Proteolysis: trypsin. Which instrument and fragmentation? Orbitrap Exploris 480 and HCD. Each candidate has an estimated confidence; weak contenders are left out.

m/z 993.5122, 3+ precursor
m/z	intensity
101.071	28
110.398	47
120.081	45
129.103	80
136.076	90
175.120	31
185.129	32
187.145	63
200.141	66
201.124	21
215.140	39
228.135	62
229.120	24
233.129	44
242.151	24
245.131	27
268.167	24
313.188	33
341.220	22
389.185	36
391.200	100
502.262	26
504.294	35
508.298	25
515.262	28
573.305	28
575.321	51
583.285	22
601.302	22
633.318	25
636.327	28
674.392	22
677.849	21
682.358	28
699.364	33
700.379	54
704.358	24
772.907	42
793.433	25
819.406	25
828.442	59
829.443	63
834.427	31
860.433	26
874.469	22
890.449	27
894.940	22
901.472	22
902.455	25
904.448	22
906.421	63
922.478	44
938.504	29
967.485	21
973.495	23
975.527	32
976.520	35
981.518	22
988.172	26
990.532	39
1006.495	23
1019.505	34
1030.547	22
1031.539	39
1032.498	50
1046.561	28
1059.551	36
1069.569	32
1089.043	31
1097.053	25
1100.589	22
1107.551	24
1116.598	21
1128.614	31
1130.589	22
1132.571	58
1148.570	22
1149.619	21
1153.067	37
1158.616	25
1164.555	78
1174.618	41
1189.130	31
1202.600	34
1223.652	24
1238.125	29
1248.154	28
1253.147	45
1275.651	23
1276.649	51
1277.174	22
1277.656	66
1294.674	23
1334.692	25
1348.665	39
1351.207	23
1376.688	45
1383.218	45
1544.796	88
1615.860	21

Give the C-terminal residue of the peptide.
Lysine, i.e. K.

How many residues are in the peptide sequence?
Number of residues: 27.

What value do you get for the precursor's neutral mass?
It comes to 2977.515 Da, via (m/z − 1.00728) × 3.

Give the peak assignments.
- y(9), 1107.551
- y(10) +G, 1164.555
- y(11) +I, 1277.656
- y(12) +A, 1348.665
- y(14) +PV, 1544.796
- y(14)(2+), 772.907
- y(15) +A, 1615.860
- y(17)(2+) +MG, 902.455
- y(19)(2+) +ME, 1032.498
- y(20)(2+) +I, 1089.043
- y(21)(2+) +Q, 1153.067
- y(22)(2+) +V, 1202.600
- y(23)(2+) +A, 1238.125
- y(24)(2+) +L, 1294.674
- b(2) +NL, 228.135
- b(3) +Y, 391.200
- b(4) +L, 504.294
- b(5) +A, 575.321
- b(6) +V, 674.392
- b(9) +QIM, 1046.561
- y(1)-H2O, 129.103
- y(5)-NH3, 601.302
- b(10)-NH3, 1158.616
- a(2), 200.141
- AIG internal, 242.151
- APV internal, 268.167
- VQI internal, 341.220
- imm Q, 101.071
- imm Y, 136.076

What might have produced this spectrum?
NLYLAVQIMEMGAPVAIGLNMMDEARK [0.99]

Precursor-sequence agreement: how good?
Theoretical m/z 993.5039; mass error +8.4 ppm.

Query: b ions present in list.
b2, b3, b4, b5, b6 and b9.

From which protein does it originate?
Ferrous iron transport protein B (feoB, Q728N2, Nitratidesulfovibrio vulgaris), residues 98 to 124.

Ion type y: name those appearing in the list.
y9, y10, y11, y12, y14, y15, y17, y19, y20, y21, y22, y23 and y24.